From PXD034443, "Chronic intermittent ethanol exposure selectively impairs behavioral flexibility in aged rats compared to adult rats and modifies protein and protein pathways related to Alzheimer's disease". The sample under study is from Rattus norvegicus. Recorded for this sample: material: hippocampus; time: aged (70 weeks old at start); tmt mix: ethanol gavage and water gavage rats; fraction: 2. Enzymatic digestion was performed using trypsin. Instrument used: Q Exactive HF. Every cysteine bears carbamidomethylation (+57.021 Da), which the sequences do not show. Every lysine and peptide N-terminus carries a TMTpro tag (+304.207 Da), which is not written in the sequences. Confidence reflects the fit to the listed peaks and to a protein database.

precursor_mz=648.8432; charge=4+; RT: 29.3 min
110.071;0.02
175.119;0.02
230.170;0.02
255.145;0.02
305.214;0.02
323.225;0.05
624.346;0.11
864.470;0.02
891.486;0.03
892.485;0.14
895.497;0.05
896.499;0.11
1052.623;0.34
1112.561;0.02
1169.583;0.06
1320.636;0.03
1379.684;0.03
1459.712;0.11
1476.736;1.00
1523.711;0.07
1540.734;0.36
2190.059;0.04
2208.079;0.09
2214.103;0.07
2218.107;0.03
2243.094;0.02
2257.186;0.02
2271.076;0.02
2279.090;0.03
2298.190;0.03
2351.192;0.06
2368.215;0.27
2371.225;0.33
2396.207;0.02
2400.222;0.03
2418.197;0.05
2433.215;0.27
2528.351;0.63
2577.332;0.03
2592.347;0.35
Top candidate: AEKDPPSM[Oxidation]ACTRPPSAPR (uncertain)
Measured neutral mass: 2591.344 Da
Fragment assignments:
110.071;0.02 ?
175.119;0.02 y1
230.170;0.02 ?
255.145;0.02 y2-17
305.214;0.02 cleaved tag
323.225;0.05 ?
624.346;0.11 y6
864.470;0.02 y8-17
891.486;0.03 ?
892.485;0.14 ?
895.497;0.05 ?
896.499;0.11 ?
1052.623;0.34 b4
1112.561;0.02 y10
1169.583;0.06 ?
1320.636;0.03 ?
1379.684;0.03 y13-64
1459.712;0.11 ?
1476.736;1.00 y14-64
1523.711;0.07 y14-17
1540.734;0.36 y14
2190.059;0.04 ?
2208.079;0.09 ?
2214.103;0.07 ?
2218.107;0.03 ?
2243.094;0.02 ?
2257.186;0.02 b16-64
2271.076;0.02 ?
2279.090;0.03 ?
2298.190;0.03 ?
2351.192;0.06 ?
2368.215;0.27 ?
2371.225;0.33 ?
2396.207;0.02 ?
2400.222;0.03 b17-18
2418.197;0.05 ?
2433.215;0.27 ?
2528.351;0.63 ?
2577.332;0.03 ?
2592.347;0.35 precursor